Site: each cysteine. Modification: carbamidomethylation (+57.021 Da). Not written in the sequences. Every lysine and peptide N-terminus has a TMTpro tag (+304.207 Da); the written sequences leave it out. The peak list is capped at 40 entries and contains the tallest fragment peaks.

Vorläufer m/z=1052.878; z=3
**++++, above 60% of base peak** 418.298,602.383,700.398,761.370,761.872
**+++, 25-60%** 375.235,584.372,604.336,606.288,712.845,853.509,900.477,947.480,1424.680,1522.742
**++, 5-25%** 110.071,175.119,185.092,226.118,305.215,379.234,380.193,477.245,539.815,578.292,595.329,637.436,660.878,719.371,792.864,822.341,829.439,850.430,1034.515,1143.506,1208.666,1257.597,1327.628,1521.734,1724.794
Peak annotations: {"y(1) +R": 175.119, "y(3) +SL": 375.235, "y(6) +PLD": 700.398, "y(7) +E": 829.439, "y(8) +A": 900.477, "y(9) +Y(+79.97)": 1143.506, "y(11) +AL": 1327.628, "y(12) +P": 1424.680, "y(12)^2+": 712.845, "y(13) +P": 1521.734, "y(13)^2+": 761.370, "b(1) +L": 418.298, "b(3) +PS": 602.383, "b(6) +PPG": 853.509, "b(3)-H2O": 584.372, "int. PS": 185.092, "int. PQ": 226.118, "int. PPAL": 379.234, "int. PGPQ": 380.193, "int. PPGPQ": 477.245, "int. PPGPQE": 606.288, "whole tag": 305.215, "y(13)^2+ isotope": 761.872, "y(13) isotope": 1522.742}
Likeliest peptide: LPSPPGPQELLDSPPALY(+79.97)AEPLDSLR [90%]
Formula: C134[13C]7H224N31[15N]2O46P
Monoisotopic mass: 3155.6116 Da
Explained intensity: 77%
Bonds covered: 12 of 25
Measured neutral mass: 3155.612 Da
Residues whose order the peaks leave open: P2-S3, P4-G6, P7-S13, A16-L17, P21-D23, S24-L25

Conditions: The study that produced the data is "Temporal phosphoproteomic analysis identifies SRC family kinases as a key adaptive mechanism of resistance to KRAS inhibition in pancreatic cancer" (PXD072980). The sample was sourced from Homo sapiens. Conditions of this sample: strain: SU.86.86; material: pancreatic cancer cells. Protease for the digest: trypsin. Precursors were fragmented using HCD; instrument: Orbitrap Exploris 480.